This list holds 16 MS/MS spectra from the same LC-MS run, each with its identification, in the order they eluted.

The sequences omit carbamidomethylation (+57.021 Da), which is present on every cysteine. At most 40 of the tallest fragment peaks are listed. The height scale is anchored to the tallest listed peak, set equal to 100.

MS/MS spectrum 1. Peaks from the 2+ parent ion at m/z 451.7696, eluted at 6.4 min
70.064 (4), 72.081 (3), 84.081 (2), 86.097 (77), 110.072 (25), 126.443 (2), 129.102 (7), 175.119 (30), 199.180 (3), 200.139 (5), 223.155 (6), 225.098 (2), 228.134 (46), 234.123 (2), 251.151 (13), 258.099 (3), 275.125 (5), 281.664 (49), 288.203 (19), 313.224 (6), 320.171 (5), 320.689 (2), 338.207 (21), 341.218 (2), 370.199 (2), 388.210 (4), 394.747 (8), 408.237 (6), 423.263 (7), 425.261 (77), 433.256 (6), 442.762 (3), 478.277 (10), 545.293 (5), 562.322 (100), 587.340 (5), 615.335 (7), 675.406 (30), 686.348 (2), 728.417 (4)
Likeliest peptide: GGLLHHIR 99%
PTMs: none
Elemental formula: C40H67N15O9
Matched intensity: 93%
Organism: Sordaria macrospora
Interpreted peaks: imm(L/I) = 86.10; imm(H) = 110.07; y(1) = 175.12; a(3) = 200.14; LH-CO internal = 223.16; b(3) = 228.13; LH internal = 251.15; HH internal = 275.13; y(4)^2 = 281.66; y(2) = 288.20; a(4) = 313.22; y(5)^2 = 338.21; b(4) = 341.22; LHH internal = 388.21; y(6)^2 = 394.75; y(3)-NH3 = 408.24; y(7)^2 = 423.26; y(3) = 425.26; precursor-H2O^2 = 442.76; b(5) = 478.28; y(4)-NH3 = 545.29; y(4) = 562.32; a(6) = 587.34; b(6) = 615.34; y(5) = 675.41; b(7) = 728.42

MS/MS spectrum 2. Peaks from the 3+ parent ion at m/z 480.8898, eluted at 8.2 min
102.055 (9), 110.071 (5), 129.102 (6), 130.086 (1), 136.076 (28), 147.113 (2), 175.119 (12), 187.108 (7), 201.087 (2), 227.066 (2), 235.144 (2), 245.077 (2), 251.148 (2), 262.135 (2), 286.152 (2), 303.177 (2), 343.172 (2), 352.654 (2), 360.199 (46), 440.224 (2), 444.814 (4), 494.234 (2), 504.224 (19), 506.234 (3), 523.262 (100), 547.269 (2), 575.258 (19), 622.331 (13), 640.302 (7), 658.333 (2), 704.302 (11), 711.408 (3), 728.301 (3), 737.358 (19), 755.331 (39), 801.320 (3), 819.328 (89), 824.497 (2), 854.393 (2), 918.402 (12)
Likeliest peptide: M(+15.99)RAEAEDVYGQR 99%
PTMs: oxidation on M1
Elemental formula: C58H93N19O22S
Matched intensity: 91%
Organism: Sordaria macrospora
Interpreted peaks: imm(E) = 102.06; imm(Y) = 136.08; y(1) = 175.12; AE internal = 201.09; ED-H2O internal = 227.07; ED internal = 245.08; y(4)^2 = 262.14; y(2)-NH3 = 286.15; y(2) = 303.18; y(3)-NH3 = 343.17; b(6)^2 = 352.65; y(3) = 360.20; b(4)-CH4SO = 440.22; b(4) = 504.22; y(4)-NH3 = 506.23; y(4) = 523.26; a(5) = 547.27; b(5) = 575.26; y(5) = 622.33; b(6)-CH4SO = 640.30; b(6) = 704.30; y(6) = 737.36; b(7)-CH4SO = 755.33; b(7)-H2O = 801.32; b(7) = 819.33; b(8) = 918.40

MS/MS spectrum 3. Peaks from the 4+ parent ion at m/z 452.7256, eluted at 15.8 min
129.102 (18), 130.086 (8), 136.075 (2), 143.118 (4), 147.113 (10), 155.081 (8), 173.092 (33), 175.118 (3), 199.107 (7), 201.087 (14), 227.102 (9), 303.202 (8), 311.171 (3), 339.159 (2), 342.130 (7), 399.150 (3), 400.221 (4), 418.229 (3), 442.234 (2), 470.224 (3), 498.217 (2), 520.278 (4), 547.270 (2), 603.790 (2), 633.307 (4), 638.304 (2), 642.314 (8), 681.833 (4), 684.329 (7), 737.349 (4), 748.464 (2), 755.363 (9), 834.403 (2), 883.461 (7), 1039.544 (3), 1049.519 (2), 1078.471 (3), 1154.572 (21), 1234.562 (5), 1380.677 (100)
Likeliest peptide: AEGGLPEDGVKAHEDGVK 99%
PTMs: none
Elemental formula: C76H122N22O29
Matched intensity: 88%
Organism: Sordaria macrospora
Interpreted peaks: y(1)-H2O = 129.10; y(1)-NH3 = 130.09; y(1) = 147.11; a(2) = 173.09; PE-CO internal = 199.11; b(2) = 201.09; PE internal = 227.10; y(3) = 303.20; PED internal = 342.13; PEDG internal = 399.15; y(4)-H2O = 400.22; y(4) = 418.23; y(8)^2 = 442.23; PEDGV internal = 498.22; y(10)^2 = 520.28; y(5) = 547.27; y(12)-H2O^2 = 633.31; y(12)^2 = 642.31; y(13)-H2O^2 = 681.83; y(6) = 684.33; y(7)-H2O = 737.35; y(7) = 755.36; y(8) = 883.46; y(10) = 1039.54; y(11) = 1154.57; y(13) = 1380.68

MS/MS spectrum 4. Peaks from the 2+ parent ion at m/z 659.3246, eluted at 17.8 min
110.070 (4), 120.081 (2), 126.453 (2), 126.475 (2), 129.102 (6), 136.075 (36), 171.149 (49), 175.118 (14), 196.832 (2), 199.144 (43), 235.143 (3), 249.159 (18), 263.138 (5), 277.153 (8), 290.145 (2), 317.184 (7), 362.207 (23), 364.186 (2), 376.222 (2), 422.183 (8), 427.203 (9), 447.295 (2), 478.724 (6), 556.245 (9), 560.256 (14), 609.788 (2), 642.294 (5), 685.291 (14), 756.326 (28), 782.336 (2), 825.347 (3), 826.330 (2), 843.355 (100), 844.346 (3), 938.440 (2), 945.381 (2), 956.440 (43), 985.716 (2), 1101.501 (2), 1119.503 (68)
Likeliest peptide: VVYLSAEEHDR 99%
PTMs: none
Elemental formula: C57H88N16O20
Matched intensity: 93%
Organism: Sordaria macrospora
Interpreted peaks: imm(H) = 110.07; imm(Y) = 136.08; a(2) = 171.15; y(1) = 175.12; b(2) = 199.14; VY-CO internal = 235.14; YL-CO internal = 249.16; VY internal = 263.14; YL internal = 277.15; y(2) = 290.15; b(3) = 362.21; YLS internal = 364.19; VYL internal = 376.22; y(7)^2 = 422.18; y(3) = 427.20; y(8)^2 = 478.72; y(4) = 556.25; y(9)^2 = 560.26; y(10)^2 = 609.79; y(5) = 685.29; y(6) = 756.33; y(7)-H2O = 825.35; y(7)-NH3 = 826.33; y(7) = 843.36; y(8) = 956.44; y(9)-H2O = 1101.50; y(9) = 1119.50

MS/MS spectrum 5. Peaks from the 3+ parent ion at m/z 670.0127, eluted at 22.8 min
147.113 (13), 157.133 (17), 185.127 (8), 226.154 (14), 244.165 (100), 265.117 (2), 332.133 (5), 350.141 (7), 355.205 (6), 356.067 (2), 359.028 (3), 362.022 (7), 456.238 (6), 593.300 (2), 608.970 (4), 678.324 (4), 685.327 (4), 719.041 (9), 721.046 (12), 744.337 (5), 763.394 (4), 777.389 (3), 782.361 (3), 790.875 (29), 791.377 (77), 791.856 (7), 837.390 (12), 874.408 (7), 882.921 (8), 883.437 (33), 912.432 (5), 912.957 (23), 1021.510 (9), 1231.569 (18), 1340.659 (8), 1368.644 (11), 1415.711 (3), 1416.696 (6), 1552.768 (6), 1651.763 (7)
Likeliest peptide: LAPEERPLDISGHHPDPK 90%
PTMs: none
Elemental formula: C88H138N26O28
Matched intensity: 46%
Organism: Sordaria macrospora
Interpreted peaks: y(1) = 147.11; a(2) = 157.13; b(2) = 185.13; y(2)-H2O = 226.15; y(2) = 244.17; HPD internal = 350.14; y(4) = 456.24; y(5) = 593.30; y(14)-NH3^2 = 790.88; y(8) = 874.41; b(16)^2 = 882.92; y(16)^2 = 912.43; b(9) = 1021.51; b(13) = 1415.71; b(14) = 1552.77

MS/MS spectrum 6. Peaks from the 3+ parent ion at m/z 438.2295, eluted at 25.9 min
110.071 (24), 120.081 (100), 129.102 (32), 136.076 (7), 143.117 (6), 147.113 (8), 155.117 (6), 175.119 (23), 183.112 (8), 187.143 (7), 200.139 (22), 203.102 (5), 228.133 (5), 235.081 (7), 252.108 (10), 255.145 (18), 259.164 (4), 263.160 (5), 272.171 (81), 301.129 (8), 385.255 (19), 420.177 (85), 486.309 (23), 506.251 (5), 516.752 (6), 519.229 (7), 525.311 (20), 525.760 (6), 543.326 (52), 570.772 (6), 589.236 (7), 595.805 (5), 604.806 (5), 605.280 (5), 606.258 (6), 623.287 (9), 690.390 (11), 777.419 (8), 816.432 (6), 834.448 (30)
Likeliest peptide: NLNHGSFGTIPR 99%
PTMs: none
Elemental formula: C57H89N19O17
Matched intensity: 68%
Organism: Sordaria macrospora
Interpreted peaks: imm(H) = 110.07; imm(F) = 120.08; y(1) = 175.12; a(2) = 200.14; b(2) = 228.13; NH internal = 252.11; y(2)-NH3 = 255.15; y(5)-H2O^2 = 263.16; y(2) = 272.17; y(3) = 385.26; y(4) = 486.31; b(5)-NH3 = 519.23; y(5)-H2O = 525.31; y(5) = 543.33; b(6)-H2O = 605.28; b(6)-NH3 = 606.26; b(6) = 623.29; y(6) = 690.39; y(7) = 777.42; y(8)-H2O = 816.43; y(8) = 834.45

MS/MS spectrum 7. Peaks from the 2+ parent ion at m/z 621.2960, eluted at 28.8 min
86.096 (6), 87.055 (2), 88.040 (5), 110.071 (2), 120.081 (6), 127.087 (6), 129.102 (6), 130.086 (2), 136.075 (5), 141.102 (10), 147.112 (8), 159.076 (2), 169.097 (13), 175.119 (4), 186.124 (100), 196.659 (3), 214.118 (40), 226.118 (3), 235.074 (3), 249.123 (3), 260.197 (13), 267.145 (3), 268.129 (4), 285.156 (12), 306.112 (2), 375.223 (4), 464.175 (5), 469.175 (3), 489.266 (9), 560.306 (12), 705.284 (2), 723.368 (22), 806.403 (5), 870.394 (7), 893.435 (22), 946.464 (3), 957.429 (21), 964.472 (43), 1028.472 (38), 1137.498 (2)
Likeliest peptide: NVASM(+15.99)YANDLK 99%
PTMs: oxidation on M5
Elemental formula: C52H84N14O19S
Matched intensity: 88%
Organism: Sordaria macrospora
Interpreted peaks: imm(L/I) = 86.10; a(1) = 87.06; imm(D) = 88.04; y(1)-H2O = 129.10; y(1)-NH3 = 130.09; imm(Y) = 136.08; y(1) = 147.11; AS internal = 159.08; a(2) = 186.12; b(2) = 214.12; SM(+15.99) internal = 235.07; y(2) = 260.20; b(3)-H2O = 267.15; b(3)-NH3 = 268.13; b(3) = 285.16; ASM(+15.99) internal = 306.11; y(3) = 375.22; YAND internal = 464.18; ASM(+15.99)Y internal = 469.18; y(4) = 489.27; y(5) = 560.31; y(6) = 723.37; y(7)-CH4SO = 806.40; y(7) = 870.39; y(8)-CH4SO = 893.44; y(8) = 957.43; y(9)-CH4SO = 964.47; y(9) = 1028.47

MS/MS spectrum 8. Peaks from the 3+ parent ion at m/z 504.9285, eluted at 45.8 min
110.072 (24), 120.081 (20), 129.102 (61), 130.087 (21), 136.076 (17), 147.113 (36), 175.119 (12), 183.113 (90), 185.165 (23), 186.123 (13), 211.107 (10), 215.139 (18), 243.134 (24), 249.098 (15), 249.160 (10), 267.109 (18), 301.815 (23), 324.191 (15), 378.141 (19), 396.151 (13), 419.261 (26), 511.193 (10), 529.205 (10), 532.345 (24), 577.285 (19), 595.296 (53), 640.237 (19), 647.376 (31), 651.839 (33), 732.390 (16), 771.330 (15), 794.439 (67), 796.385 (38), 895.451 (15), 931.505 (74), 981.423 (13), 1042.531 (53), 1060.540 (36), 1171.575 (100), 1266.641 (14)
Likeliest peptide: (-17.03)-QVLEEHFDLSGKK 99%
PTMs: cyclisation to pyroglutamate on the N-terminus
Elemental formula: C68H105N17O22
Matched intensity: 80%
Organism: Sordaria macrospora
Interpreted peaks: imm(H) = 110.07; imm(F) = 120.08; y(1)-H2O = 129.10; y(1)-NH3 = 130.09; y(1) = 147.11; a(2) = 183.11; GK internal = 186.12; b(2) = 211.11; LE-CO internal = 215.14; LE internal = 243.13; EH-H2O internal = 249.10; EH internal = 267.11; b(3) = 324.19; EEH-H2O internal = 378.14; EEH internal = 396.15; y(4) = 419.26; EHFD internal = 529.21; y(5) = 532.35; y(10)^2 = 595.30; y(6) = 647.38; y(11)^2 = 651.84; y(7) = 794.44; y(8) = 931.51; b(8) = 981.42; y(9)-H2O = 1042.53; y(9) = 1060.54; y(10)-H2O = 1171.58

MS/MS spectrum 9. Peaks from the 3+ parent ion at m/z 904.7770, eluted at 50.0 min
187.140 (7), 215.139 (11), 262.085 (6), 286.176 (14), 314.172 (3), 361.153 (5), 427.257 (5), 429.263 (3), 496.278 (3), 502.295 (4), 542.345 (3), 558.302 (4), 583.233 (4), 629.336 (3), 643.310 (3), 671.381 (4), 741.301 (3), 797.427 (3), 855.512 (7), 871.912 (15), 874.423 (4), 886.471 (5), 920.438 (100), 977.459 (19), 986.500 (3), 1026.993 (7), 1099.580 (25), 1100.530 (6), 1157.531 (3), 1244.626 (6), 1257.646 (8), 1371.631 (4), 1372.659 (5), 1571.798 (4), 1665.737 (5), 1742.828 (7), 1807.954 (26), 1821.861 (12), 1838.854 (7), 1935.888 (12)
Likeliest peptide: TLALNM(+15.99)VNPPSADDSAPKEQDVIDR 99%
PTMs: oxidation on M6
Elemental formula: C113H186N32O43S
Matched intensity: 71%
Organism: Sordaria macrospora
Interpreted peaks: b(2) = 215.14; NM(+15.99) internal = 262.09; b(3) = 286.18; NM(+15.99)V internal = 361.15; b(5)-NH3 = 496.28; y(4) = 502.30; PPSADD internal = 583.23; b(6)-NH3 = 643.31; y(16)^2 = 871.91; y(7) = 874.42; y(17)^2 = 920.44; y(18)^2 = 977.46; y(19)^2 = 1026.99; y(9) = 1099.58; y(21)^2 = 1157.53; y(11) = 1257.65; y(12) = 1372.66; y(16) = 1742.83; b(18)-NH3 = 1821.86; y(18)-H2O = 1935.89

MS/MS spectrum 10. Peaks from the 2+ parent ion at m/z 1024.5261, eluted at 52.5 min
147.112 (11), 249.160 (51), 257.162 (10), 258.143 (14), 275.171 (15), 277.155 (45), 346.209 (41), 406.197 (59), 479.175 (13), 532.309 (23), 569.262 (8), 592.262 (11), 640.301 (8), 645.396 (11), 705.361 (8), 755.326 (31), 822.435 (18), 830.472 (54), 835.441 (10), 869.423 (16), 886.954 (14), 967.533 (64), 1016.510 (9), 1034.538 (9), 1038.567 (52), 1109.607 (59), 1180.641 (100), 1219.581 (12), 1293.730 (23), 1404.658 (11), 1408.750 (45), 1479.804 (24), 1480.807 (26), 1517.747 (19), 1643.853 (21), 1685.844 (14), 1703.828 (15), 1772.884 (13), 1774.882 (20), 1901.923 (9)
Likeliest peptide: YLEYADIAAAHGQLSVAQK 99%
PTMs: none
Elemental formula: C92H142N24O29
Matched intensity: 78%
Organism: Sordaria macrospora
Interpreted peaks: y(1) = 147.11; a(2) = 249.16; y(2)-H2O = 257.16; y(2)-NH3 = 258.14; y(2) = 275.17; b(2) = 277.16; y(3) = 346.21; b(3) = 406.20; EYAD internal = 479.18; y(5) = 532.31; b(4) = 569.26; b(5) = 640.30; y(6) = 645.40; b(6) = 755.33; y(8) = 830.47; y(9) = 967.53; y(10) = 1038.57; y(11) = 1109.61; y(12) = 1180.64; y(13) = 1293.73; y(14) = 1408.75; y(15) = 1479.80; y(15) iso1 = 1480.81; b(18) = 1901.92

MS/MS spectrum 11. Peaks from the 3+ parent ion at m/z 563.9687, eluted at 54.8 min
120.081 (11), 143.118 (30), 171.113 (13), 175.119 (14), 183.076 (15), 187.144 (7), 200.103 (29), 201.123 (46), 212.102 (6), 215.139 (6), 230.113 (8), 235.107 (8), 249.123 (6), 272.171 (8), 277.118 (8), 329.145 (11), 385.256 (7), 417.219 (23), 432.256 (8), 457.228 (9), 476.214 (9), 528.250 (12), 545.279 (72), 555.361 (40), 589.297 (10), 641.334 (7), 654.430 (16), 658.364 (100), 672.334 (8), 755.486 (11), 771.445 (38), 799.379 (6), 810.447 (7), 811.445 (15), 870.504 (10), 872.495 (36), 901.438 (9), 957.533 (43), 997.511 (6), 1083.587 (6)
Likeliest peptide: AQEFLTQTLIQNQR 99%
PTMs: none
Elemental formula: C73H120N22O24
Matched intensity: 61%
Organism: Sordaria macrospora
Interpreted peaks: imm(F) = 120.08; y(1) = 175.12; b(2)-NH3 = 183.08; LT-CO internal = 187.14; b(2) = 200.10; TQ-H2O internal = 212.10; LT internal = 215.14; TQ internal = 230.11; EF-CO internal = 249.12; EF internal = 277.12; b(3) = 329.15; y(3) = 417.22; b(4) = 476.21; y(4)-NH3 = 528.25; y(4) = 545.28; b(5) = 589.30; y(5)-NH3 = 641.33; y(5) = 658.36; b(6)-H2O = 672.33; y(6) = 771.45; y(7) = 872.50; b(8)-H2O = 901.44; y(9)-H2O = 1083.59
Further peaks fit a co-eluting peptide: GISDTVGLLPR, 2+, precursor 564.32. Ions: b(2) = 171.11; y(2) = 272.17; y(3) = 385.26; y(5) = 555.36; y(6) = 654.43; y(8) = 870.50; y(9) = 957.53

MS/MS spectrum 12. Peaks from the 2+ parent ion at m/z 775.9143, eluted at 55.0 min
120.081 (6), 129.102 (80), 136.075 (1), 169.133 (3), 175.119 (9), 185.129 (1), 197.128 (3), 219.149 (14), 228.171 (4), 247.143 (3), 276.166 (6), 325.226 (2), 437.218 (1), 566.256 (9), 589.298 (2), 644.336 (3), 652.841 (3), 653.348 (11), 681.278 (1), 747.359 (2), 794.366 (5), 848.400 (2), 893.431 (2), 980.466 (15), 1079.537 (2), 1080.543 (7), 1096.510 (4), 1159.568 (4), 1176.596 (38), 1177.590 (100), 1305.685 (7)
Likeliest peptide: FVKPVSVIDEFDR 99%
PTMs: none
Elemental formula: C72H111N17O21
Matched intensity: 33%
Organism: Sordaria macrospora
Interpreted peaks: imm(F) = 120.08; y(1) = 175.12; a(2) = 219.15; b(2) = 247.14; y(3) = 437.22; y(4) = 566.26; y(11)-NH3^2 = 644.34; y(11)^2 = 652.84; y(5) = 681.28; y(6) = 794.37; y(7) = 893.43; y(8) = 980.47; y(9) = 1079.54; y(10)-NH3 = 1159.57; y(10) = 1176.60

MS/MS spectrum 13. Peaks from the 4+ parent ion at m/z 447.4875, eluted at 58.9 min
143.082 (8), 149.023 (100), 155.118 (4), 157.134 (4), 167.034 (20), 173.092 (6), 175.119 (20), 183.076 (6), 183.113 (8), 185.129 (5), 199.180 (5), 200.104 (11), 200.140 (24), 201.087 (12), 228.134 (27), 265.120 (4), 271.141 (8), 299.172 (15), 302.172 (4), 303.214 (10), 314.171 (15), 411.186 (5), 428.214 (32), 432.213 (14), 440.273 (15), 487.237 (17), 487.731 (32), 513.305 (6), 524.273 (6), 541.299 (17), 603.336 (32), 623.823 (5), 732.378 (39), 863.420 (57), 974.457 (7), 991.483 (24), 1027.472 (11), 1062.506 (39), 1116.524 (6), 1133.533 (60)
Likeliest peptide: NLAELIAAQMEYHKR 99%
PTMs: none
Elemental formula: C78H127N23O23S
Matched intensity: 71%
Organism: Sordaria macrospora
Interpreted peaks: AA internal = 143.08; LA-CO internal = 157.13; AE-CO internal = 173.09; y(1) = 175.12; AE-H2O internal = 183.08; LA internal = 185.13; AQ internal = 200.10; a(2) = 200.14; AE internal = 201.09; b(2) = 228.13; AAQ internal = 271.14; b(3) = 299.17; y(4)^2 = 302.17; y(2) = 303.21; LAE internal = 314.17; b(4)-NH3 = 411.19; b(4) = 428.21; y(6)^2 = 432.21; y(3) = 440.27; y(7)-H2O^2 = 487.24; y(7)-NH3^2 = 487.73; a(5) = 513.31; b(5)-NH3 = 524.27; b(5) = 541.30; y(4) = 603.34; y(10)^2 = 623.82; y(5) = 732.38; y(6) = 863.42; y(7)-NH3 = 974.46; y(7) = 991.48; y(8) = 1062.51; y(9)-NH3 = 1116.52

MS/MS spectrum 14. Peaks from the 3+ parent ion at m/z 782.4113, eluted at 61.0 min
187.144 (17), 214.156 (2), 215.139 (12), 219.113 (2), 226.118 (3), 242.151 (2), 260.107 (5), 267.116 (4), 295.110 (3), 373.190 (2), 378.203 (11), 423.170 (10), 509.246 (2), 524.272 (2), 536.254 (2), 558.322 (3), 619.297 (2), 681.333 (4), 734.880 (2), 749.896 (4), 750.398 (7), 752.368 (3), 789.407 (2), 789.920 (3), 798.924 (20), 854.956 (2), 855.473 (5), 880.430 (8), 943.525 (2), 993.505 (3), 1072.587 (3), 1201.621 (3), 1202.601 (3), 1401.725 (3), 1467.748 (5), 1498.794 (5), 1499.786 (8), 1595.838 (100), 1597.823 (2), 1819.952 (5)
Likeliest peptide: TLYMQLPPSLEEQTRPNLSK 99%
PTMs: none
Elemental formula: C103H169N27O33S
Matched intensity: 80%
Organism: Sordaria macrospora
Interpreted peaks: a(2) = 187.14; QL-CO internal = 214.16; b(2) = 215.14; QL internal = 242.15; MQ internal = 260.11; YM-CO internal = 267.12; YM internal = 295.11; MQL internal = 373.19; b(3) = 378.20; YMQ internal = 423.17; b(4) = 509.25; PPSLE internal = 524.27; LYMQ internal = 536.25; y(5) = 558.32; b(5)-H2O = 619.30; y(13)^2 = 749.90; b(6) = 750.40; y(14)-H2O^2 = 789.41; y(14)-NH3^2 = 789.92; y(15)^2 = 854.96; y(8) = 943.53; y(9) = 1072.59; y(10) = 1201.62; y(12) = 1401.73; y(13) = 1498.79; y(13) iso1 = 1499.79; y(14) = 1595.84; y(16)-NH3 = 1819.95

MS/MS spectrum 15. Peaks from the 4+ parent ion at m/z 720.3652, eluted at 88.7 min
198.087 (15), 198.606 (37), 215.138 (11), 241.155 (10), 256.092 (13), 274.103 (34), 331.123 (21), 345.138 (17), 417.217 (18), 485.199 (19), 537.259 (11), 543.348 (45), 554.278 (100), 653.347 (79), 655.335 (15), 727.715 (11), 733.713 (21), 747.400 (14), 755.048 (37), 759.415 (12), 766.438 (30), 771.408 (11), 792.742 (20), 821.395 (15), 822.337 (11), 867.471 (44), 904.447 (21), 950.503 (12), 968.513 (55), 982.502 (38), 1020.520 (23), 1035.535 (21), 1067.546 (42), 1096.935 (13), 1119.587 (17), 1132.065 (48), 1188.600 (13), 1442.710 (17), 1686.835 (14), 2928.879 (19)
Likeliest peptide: GTGDTAIEGLGVDHIVDM(+15.99)LTTLVHNQR 90%
PTMs: oxidation on M18
Elemental formula: C121H200N36O43S
Matched intensity: 73%
Organism: Sordaria macrospora
Interpreted peaks: b(3)-H2O = 198.09; LT internal = 215.14; TGD-H2O internal = 256.09; TGD internal = 274.10; b(4) = 331.12; GDTA internal = 345.14; y(3) = 417.22; b(6)-H2O = 485.20; y(4)-NH3 = 537.26; y(4) = 554.28; y(5) = 653.35; y(17)^3 = 655.34; y(20)^3 = 755.05; y(6) = 766.44; y(21)^3 = 792.74; b(24)^3 = 821.40; y(7) = 867.47; y(15)^2 = 904.45; y(8)-H2O = 950.50; y(8) = 968.51; y(17)^2 = 982.50; y(19)^2 = 1067.55; y(20)^2 = 1132.07; y(21)^2 = 1188.60; y(12) = 1442.71

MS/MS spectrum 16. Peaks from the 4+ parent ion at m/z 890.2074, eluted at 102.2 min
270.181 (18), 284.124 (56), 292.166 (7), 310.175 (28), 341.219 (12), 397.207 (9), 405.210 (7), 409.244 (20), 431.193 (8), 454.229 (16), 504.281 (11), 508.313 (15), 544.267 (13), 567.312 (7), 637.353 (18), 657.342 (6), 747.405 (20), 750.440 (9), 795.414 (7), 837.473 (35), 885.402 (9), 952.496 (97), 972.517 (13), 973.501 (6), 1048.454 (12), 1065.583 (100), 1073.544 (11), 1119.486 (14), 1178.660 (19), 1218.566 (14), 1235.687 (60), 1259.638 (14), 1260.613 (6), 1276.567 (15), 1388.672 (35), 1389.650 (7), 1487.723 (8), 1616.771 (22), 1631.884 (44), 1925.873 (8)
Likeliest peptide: VAVAYKDPQTGEEVEYFPADLGILDSLEVVYK 99%
PTMs: none
Elemental formula: C164H249N35O53
Matched intensity: 85%
Organism: Sordaria macrospora
Interpreted peaks: b(3) = 270.18; PAD internal = 284.12; y(2)-H2O = 292.17; y(2) = 310.18; b(4) = 341.22; PADL internal = 397.21; AVAY internal = 405.21; y(3) = 409.24; FPAD internal = 431.19; PADLG internal = 454.23; b(5) = 504.28; y(4) = 508.31; PADLGI internal = 567.31; y(5) = 637.35; b(7) = 747.41; y(6) = 750.44; y(7) = 837.47; y(8) = 952.50; b(9) = 972.52; y(9) = 1065.58; y(10) = 1178.66; y(11) = 1235.69; b(12) = 1259.64; b(13) = 1388.67; b(14) = 1487.72; b(15) = 1616.77; y(15) = 1631.88

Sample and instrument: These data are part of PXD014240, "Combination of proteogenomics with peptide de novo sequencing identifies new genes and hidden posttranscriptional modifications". The sample is from Sordaria macrospora. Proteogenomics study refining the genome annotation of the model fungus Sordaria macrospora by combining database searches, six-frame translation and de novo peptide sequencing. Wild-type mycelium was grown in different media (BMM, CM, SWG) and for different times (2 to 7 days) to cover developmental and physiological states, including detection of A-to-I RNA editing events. Recorded for this sample: strain: R19027 (wild type); genotype: wild type; genome: PRJNA391581; material: mycelium; time: 7 days; medium: BMM liquid medium; method: trypsin digestion, pH 8. The peptides result from digestion with trypsin.